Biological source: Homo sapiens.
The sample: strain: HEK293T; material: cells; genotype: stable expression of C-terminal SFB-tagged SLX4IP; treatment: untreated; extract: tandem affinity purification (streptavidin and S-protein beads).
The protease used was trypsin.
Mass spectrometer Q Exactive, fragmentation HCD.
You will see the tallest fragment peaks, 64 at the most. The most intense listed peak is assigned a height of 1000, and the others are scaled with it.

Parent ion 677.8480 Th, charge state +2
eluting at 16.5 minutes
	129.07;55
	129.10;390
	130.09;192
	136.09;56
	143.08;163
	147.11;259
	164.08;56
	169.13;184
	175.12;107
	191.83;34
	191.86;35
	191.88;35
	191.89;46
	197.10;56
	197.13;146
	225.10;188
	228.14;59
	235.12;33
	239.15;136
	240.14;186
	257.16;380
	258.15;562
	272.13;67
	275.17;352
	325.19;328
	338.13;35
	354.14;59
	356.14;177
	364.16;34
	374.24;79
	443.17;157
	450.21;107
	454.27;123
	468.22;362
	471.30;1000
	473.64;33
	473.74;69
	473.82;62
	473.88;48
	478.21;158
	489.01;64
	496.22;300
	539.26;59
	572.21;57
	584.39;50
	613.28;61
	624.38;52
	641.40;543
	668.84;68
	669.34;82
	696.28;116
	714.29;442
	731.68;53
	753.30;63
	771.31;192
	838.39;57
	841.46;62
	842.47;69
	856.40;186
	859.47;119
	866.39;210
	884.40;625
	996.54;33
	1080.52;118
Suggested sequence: AAESHW[+31.9898]GLPVQK (90%)
Modified residues: dioxidation on W6
Theoretical neutral mass: 1353.6677 Da
Mass error: +10.1 ppm
Explained intensity: 84%
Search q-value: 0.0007
From protein: Protein SLX4IP (SLX4IP, Q5VYV7)
Organism: Homo sapiens
Measured neutral mass: 1353.681 Da
Residues the ladder does not order: none
Peak annotations: 147.11 (y1) | 275.17 (y2) | 374.24 (y3) | 471.30 (y4) | 641.40 (y6) | 859.47 (y7) | 996.54 (y8) | 143.08 (b2) | 272.13 (b3) | 496.22 (b5) | 714.29 (b6) | 771.31 (b7) | 884.40 (b8) | 1080.52 (b10) | 129.10 (y1-H2O) | 130.09 (y1-NH3) | 257.16 (y2-H2O) | 258.15 (y2-NH3) | 454.27 (y4-NH3) | 624.38 (y6-NH3) | 478.21 (b5-H2O) | 696.28 (b6-H2O) | 753.30 (b7-H2O) | 866.39 (b8-H2O) | 468.22 (a5) | 856.40 (a8) | 668.84 (precursor-H2O++) | 669.34 (precursor-NH3++) | 169.13 (PV-CO internal) | 197.10 (SH-CO internal) | 197.13 (PV internal) | 225.10 (SH internal) | 228.14 (VQ internal) | 325.19 (PVQ internal) | 354.14 (ESH internal) | 356.14 (HW[+31.9898] internal) | 443.17 (SHW[+31.9898] internal) | 572.21 (ESHW[+31.9898] internal)